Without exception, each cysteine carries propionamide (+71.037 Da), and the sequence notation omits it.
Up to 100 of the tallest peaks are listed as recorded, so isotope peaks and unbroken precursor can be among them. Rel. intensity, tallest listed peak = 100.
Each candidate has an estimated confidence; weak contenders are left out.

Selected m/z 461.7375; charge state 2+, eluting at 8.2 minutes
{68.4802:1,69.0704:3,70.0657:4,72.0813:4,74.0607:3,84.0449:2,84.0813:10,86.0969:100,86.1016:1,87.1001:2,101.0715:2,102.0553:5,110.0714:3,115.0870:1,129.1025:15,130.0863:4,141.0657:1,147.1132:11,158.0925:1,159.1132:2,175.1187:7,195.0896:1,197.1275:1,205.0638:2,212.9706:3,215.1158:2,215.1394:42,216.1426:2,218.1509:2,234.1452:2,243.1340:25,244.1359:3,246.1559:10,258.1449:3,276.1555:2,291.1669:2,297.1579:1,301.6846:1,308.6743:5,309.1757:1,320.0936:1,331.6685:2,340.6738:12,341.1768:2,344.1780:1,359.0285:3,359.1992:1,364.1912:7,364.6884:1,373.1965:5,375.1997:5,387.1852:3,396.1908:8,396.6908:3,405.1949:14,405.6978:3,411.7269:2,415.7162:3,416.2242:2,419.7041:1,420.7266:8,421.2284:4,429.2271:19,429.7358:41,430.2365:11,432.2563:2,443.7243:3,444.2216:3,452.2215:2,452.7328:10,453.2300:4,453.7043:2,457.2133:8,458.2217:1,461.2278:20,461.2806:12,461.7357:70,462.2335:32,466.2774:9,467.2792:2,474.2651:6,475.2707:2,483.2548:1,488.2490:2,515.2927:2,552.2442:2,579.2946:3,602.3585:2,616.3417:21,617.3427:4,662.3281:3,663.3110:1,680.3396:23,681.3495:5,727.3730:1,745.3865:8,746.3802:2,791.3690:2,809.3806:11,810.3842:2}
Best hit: IETM(ox)REK [confident]
Modified residues: oxidation on M4
Theoretical neutral mass: 921.4590 Da
Share of listed intensity explained: 72%
Source protein: Albumin (ALB, P02769)
Position in protein: 205-211
Order not shown by the fragments: none
Labelled peaks:
86.0969	L/I immonium
461.7357	p^2+
215.1394	a2
429.7358	p-CH4SO^2+
462.2335	p^2+ 13C
243.1340	b2
680.3396	y5
616.3417	y5-CH4SO
129.1025	y1-H2O
405.1949	y6^2+
340.6738	y5^2+
147.1132	y1
430.2365	p-CH4SO^2+ 13C
809.3806	y6
84.0813	K-NH3 immonium
452.7328	p-H2O^2+
745.3865	y6-CH4SO
396.1908	y6-H2O^2+
308.6743	y5-CH4SO^2+
102.0553	E immonium
373.1965	y6-CH4SO^2+
453.2300	p-H2O^2+ 13C
617.3427	y5-CH4SO 13C
130.0863	y1-NH3
396.6908	y6-H2O^2+ 13C
405.6978	y6^2+ 13C
258.1449	y2-H2O
579.2946	y4
244.1359	b2 13C
74.0607	T immonium
662.3281	y5-H2O
341.1768	y5^2+ 13C
87.1001	L/I immonium 13C
791.3690	y6-H2O
810.3842	y6 13C
84.0449	E-H2O immonium
515.2927	y4-CH4SO
216.1426	a2 13C
432.2563	y3
331.6685	y5-H2O^2+
276.1555	y2
663.3110	y5-NH3
344.1780	b3
309.1757	y5-CH4SO^2+ 13C

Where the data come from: Derived from Bos taurus. Conditions of this sample: strain: German Holstein; material: kidney cortex and medulla; medium: total mixed ration, 15% crude protein. Protease used: trypsin. The mass spectrometer used for acquisition was Q Exactive HF.